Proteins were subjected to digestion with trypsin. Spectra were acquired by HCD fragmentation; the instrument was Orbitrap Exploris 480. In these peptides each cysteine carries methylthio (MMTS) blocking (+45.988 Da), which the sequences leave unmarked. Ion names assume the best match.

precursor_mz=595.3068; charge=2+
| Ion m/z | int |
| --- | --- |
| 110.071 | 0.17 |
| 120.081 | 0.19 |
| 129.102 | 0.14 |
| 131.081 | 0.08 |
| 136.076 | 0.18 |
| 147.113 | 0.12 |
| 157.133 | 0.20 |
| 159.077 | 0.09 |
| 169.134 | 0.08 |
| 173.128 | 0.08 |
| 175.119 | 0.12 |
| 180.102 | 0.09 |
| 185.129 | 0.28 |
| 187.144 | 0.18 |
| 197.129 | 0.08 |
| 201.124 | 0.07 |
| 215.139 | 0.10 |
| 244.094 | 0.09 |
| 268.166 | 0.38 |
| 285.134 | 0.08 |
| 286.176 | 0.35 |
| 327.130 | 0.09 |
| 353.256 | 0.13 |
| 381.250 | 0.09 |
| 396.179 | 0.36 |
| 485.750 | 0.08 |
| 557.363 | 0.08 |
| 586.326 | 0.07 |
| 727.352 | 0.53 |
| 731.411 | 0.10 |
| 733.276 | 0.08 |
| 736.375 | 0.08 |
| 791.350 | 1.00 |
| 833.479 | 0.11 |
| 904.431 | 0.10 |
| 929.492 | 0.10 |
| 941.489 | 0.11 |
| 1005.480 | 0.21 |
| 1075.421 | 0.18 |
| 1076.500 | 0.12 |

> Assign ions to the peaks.
175.119 y1 +R | 791.350 y6 | 396.179 y6++ | 904.431 y7 +L | 1005.480 y8 +T | 185.129 b2 +IA | 286.176 b3 +T | 727.352 y6-CH4SO | 941.489 y8-CH4SO | 268.166 b3-H2O | 381.250 b4-H2O | 157.133 a2 | 187.144 internal TL-CO | 197.129 internal TL-H2O | 215.139 internal TL

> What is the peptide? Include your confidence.
IATLPGM[Oxidation]WER, 98%

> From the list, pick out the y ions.
y1, y6, y7 and y8.

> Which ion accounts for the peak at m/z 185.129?
The peak at m/z 185.129 is the ion b2, which here means the first 2 residues (IA), charge 1+.